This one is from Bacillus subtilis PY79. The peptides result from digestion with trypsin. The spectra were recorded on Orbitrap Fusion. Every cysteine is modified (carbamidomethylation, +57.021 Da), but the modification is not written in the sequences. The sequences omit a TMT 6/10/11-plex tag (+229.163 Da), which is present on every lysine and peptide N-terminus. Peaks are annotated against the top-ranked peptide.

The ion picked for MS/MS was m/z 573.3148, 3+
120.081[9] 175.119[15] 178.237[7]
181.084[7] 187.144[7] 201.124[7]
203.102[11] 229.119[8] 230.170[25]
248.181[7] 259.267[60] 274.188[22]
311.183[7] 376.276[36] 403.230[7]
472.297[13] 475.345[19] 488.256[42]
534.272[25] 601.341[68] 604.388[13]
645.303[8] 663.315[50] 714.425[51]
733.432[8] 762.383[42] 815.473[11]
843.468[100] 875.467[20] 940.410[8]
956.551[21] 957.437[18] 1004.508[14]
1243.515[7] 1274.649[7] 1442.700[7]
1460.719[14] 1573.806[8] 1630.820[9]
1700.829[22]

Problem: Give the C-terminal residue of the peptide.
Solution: Arginine (R).

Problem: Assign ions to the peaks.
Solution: y1 +R (175.119), y2 +V (274.188), y3 +E (403.230), y4 +M (534.272), y5 +E (663.315), y6 +V (762.383), y7 +L (875.467), y8 +E (1004.508), b2 +EE (488.256), b3 +L (601.341), b4 +L (714.425), b5 +E (843.468), b6 +L (956.551), y5-18 (645.303), a5 (815.473), VE-28 internal (201.124), VE internal (229.119), whole tag (230.170)

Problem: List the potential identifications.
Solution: EELLELVEMEVR (confident)

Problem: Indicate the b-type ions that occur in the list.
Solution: b2, b3, b4, b5 and b6.

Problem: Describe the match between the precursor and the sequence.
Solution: theoretical_mz=573.3130; error=+3.2 ppm.

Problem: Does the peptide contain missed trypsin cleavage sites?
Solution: Missed cleavages: none.